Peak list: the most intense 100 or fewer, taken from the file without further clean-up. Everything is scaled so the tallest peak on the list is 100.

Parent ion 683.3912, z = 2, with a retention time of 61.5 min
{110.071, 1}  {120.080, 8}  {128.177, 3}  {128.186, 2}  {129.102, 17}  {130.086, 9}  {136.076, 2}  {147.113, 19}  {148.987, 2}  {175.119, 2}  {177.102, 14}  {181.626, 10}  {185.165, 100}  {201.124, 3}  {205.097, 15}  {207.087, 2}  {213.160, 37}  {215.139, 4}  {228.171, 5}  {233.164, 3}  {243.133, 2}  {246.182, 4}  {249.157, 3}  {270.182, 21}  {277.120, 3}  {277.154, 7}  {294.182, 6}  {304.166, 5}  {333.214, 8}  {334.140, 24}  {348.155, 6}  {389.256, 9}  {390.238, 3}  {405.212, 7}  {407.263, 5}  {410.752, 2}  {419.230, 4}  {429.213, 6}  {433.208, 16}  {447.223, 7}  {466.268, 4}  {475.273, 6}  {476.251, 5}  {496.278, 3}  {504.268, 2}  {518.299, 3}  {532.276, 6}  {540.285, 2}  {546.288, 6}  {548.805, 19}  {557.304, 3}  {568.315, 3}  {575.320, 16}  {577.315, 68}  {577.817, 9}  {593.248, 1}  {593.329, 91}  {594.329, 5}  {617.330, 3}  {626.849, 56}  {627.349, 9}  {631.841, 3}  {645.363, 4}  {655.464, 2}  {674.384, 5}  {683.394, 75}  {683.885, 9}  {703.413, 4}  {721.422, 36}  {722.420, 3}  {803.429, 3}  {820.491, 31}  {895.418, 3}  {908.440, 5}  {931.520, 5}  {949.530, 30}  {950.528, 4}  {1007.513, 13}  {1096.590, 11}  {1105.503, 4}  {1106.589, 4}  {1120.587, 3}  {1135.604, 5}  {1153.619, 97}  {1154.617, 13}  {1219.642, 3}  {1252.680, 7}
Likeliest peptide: IVGFEVKPYSVK 99%
Calculated monoisotopic mass: 1364.7704 Da | Precursor mass error: -1.9 ppm | Share of listed intensity explained: 87% | Bonds covered: 11 of 11
Assignments:
120.08: immonium F
129.10: y1-H2O
130.09: y1-NH3
136.08: immonium Y
147.11: y1
177.10: internal GF-CO
185.17: a2
205.10: internal GF
213.16: b2
228.17: y2-H2O
246.18: y2
270.18: b3
277.12: internal FE
304.17: internal VGF
333.21: y3
334.14: internal GFE
348.16: internal PYS
410.75: y7++
433.21: internal VGFE
447.22: internal PYSV
466.27: y8-H2O++
475.27: y8++
476.25: internal KPYS
496.28: y4
518.30: a5
540.29: y9-NH3++
546.29: b5
548.81: y9++
568.32: y10-H2O++
575.32: y5-H2O
577.32: y10++
577.82: y10++ isotope
593.33: y5
594.33: y5 isotope
626.85: y11++
627.35: y11++ isotope
645.36: b6
674.38: p-H2O++
683.39: p++
703.41: y6-H2O
721.42: y6
722.42: y6 isotope
820.49: y7
931.52: y8-H2O
949.53: y8
950.53: y8 isotope
1096.59: y9
1120.59: b10
1135.60: y10-H2O
1153.62: y10
1154.62: y10 isotope
1252.68: y11

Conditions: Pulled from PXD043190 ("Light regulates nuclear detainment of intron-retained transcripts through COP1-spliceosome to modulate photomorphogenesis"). Taxonomy: Arabidopsis thaliana. Conditions of this sample: genotype: DCS3 overexpression (HA tag); treatment: immunoprecipitation bait DCS3 (HA tag). The protease used was trypsin. The spectra come from Orbitrap Fusion, and fragmentation was by HCD.